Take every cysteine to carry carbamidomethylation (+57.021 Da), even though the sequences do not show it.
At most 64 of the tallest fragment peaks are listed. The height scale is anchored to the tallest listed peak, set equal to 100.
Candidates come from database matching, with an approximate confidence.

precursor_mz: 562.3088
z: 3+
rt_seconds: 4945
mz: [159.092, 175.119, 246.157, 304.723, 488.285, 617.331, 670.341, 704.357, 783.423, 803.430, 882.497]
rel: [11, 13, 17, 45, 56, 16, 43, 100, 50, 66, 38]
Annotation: 175.119 (y1 +R); 246.157 (y2 +A); 488.285 (y4 +LE); 617.331 (y5 +E); 704.357 (y6 +S); 803.430 (y7 +V); 670.341 (b5); 783.423 (b6 +L); 882.497 (b7 +V)
Likeliest peptide: [Acetyl]-KQELELVVSELEAR
Confidence: 0.80
Other possibilities: other (prob. 0.20)

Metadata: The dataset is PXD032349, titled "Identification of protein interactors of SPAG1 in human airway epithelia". Sample species: Homo sapiens. Enzymatic digestion was performed using trypsin. MS/MS on Q Exactive HF, fragmentation by HCD.